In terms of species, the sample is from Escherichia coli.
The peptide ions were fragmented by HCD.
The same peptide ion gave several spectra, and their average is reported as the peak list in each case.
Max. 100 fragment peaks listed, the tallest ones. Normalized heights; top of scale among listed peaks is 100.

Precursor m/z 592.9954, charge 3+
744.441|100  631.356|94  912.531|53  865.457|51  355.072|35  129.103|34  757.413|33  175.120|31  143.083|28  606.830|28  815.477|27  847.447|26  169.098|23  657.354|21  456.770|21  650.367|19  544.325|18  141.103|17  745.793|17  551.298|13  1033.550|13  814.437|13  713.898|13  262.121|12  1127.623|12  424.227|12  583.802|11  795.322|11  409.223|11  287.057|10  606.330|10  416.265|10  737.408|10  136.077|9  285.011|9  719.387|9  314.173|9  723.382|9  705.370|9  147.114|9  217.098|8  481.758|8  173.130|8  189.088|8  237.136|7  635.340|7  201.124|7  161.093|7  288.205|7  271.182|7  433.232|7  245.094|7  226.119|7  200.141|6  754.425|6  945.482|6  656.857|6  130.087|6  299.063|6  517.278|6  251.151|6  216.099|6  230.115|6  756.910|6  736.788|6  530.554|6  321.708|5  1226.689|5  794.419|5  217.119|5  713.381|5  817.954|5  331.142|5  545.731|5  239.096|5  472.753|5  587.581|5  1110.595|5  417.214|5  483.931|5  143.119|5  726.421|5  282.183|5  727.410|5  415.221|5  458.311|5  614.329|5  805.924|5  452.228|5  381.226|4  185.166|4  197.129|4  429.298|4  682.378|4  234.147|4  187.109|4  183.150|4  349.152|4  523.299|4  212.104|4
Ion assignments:
175.120 y1 +R
288.205 y2 +I
416.265 y3 +Q
544.325 y4 +Q
631.356 y5 +S
744.441 y6 +L
815.477 y7 +A
912.531 y8 +P
456.770 y8²⁺
1127.623 y10 +SQ
1226.689 y11 +V
682.378 y12²⁺ +H
817.954 y15²⁺ +SAL
143.083 b2 +AA
230.115 b3 +S
551.298 b6 +ALH
650.367 b7 +V
865.457 b9 +SQ
433.232 b9²⁺
481.758 b10²⁺ +P
1033.550 b11 +A
517.278 b11²⁺
614.329 y5-NH3
727.410 y6-NH3
1110.595 y10-NH3
212.104 b3-H2O
719.387 b8-H2O
847.447 b9-H2O
424.227 b9-H2O²⁺
945.482 b10-NH3
472.753 b10-H2O²⁺
523.299 a6
141.103 internal PA-CO
169.098 internal PA
173.130 internal LS-CO
187.109 internal VS
201.124 internal LS
216.099 internal SQ
226.119 internal QP
237.136 internal HV
251.151 internal LH
282.183 internal PAL
409.223 internal SALH
452.228 internal HVSQ
Peptide matches:
- AASALHVSQPALSQQIR (0.99)
PTMs: none
Formula: C76H129N25O24
Monoisotopic mass: 1775.9642 Da
Cleavages seen: 13 of 16
From protein: HTH-type transcriptional regulator CynR (cynR, P27111)
Residues: 21-37